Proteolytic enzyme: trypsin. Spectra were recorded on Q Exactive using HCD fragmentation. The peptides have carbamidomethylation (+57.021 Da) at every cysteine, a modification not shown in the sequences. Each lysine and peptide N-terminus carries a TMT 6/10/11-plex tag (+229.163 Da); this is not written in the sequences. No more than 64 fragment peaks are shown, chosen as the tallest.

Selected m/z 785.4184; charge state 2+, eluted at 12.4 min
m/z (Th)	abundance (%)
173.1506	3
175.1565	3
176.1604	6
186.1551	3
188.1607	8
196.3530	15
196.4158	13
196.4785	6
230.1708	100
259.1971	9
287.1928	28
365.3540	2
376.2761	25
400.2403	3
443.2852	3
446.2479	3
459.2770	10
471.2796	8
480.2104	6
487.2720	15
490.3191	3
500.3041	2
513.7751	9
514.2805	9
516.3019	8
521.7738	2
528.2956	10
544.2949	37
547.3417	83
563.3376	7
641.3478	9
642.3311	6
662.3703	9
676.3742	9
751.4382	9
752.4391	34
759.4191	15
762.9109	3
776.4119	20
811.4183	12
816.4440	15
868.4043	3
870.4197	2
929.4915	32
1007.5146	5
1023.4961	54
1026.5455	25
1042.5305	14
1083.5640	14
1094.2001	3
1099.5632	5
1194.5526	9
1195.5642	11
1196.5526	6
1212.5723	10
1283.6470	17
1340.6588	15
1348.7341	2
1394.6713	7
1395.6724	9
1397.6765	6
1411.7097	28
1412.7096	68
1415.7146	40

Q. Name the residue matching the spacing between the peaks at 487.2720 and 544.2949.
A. Spacing 57.0229 -> glycine (G), residue mass 57.0215.

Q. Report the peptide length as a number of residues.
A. Residues: 12.

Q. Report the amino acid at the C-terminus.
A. Lysine, K.

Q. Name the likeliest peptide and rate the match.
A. GP(ox)SGPP(ox)GPDGNK [highly likely]

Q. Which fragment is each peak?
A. 230.1708 is whole tag, 547.3417 is y3, 1023.4961 is b9, 544.2949 is b4, 929.4915 is y7, 287.1928 is b1, 1026.5455 is y8, 376.2761 is y1, 776.4119 is prec-H2O++, 1283.6470 is y11, 759.4191 is y5, 487.2720 is b3, 816.4440 is y6, 1083.5640 is y9, 811.4183 is b7, 1195.5642 is b11 iso1, 459.2770 is a3, 259.1971 is a1, 641.3478 is b5, 514.2805 is y8++ iso1, 1194.5526 is b11, 513.7751 is y8++, 662.3703 is y4, 516.3019 is a4, 480.2104 is internal-PP(ox)GPD, 642.3311 is y11++, 490.3191 is y2, 400.2403 is b2

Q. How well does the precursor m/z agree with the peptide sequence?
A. Against the calculated m/z of 785.4173, the error is +1.4 ppm.